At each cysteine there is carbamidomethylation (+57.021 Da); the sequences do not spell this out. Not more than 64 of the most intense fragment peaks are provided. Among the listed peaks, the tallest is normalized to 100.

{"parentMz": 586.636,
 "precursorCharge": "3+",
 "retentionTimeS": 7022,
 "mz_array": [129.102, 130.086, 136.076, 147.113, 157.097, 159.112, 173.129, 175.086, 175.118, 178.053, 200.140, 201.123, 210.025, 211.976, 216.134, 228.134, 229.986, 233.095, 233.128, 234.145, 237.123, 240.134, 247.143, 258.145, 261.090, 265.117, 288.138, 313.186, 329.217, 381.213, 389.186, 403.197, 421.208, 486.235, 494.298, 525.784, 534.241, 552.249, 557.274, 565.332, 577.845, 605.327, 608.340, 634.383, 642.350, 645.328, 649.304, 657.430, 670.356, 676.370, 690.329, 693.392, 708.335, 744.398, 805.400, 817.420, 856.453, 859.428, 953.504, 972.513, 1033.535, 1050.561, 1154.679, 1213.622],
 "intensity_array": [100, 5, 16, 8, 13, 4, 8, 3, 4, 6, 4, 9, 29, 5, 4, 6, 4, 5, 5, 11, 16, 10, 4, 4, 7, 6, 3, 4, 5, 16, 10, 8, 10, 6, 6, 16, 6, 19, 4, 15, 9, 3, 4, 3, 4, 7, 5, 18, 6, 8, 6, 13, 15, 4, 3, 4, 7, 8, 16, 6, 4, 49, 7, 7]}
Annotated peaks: 147.113 = y1 | 234.145 = y2 | 381.213 = y3 | 494.298 = y4 | 565.332 = y5 | 693.392 = y6 | 856.453 = y7 | 953.504 = y8 | 1050.561 = y9 | 525.784 = y9++ | 1213.622 = y10 | 157.097 = b2 | 288.138 = b3 | 708.335 = b6 | 403.197 = b7++ | 130.086 = y1-NH3 | 216.134 = y2-H2O | 676.370 = y6-NH3 | 1033.535 = y9-NH3 | 690.329 = b6-H2O | 129.102 = a2 | 233.095 = int(ME-CO) | 240.134 = int(EK-H2O) | 258.145 = int(EK) | 261.090 = int(ME) | 313.186 = int(QAI) | 389.186 = int(MEK) | 421.208 = int(EKY) | 486.235 = int(PPYQ) | 552.249 = int(MEKY) | 557.274 = int(PPYQA) | 670.356 = int(PPYQAI) | 136.076 = immonium Y
Likeliest peptide: GVMEKYPPYQAIFSK
Match confidence: 0.99
PTMs: none
Chemical formula: C83H124N18O22S
Theoretical neutral mass: 1756.8858 Da
Share of listed intensity explained: 67%
Cleavages seen: 12 of 14
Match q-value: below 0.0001
Precursor neutral mass: 1756.886 Da
Order taken from the database: G1-V2, E4-K5

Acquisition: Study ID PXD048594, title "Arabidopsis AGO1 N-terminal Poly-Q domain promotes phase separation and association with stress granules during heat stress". The sample comes from Arabidopsis thaliana. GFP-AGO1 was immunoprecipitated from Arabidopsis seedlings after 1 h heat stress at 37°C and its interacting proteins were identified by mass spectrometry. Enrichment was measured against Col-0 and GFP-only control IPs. Sample conditions: material: seedlings, GFP immunoprecipitate. The peptides come from proteins digested with trypsin. Data acquired on Q Exactive Plus.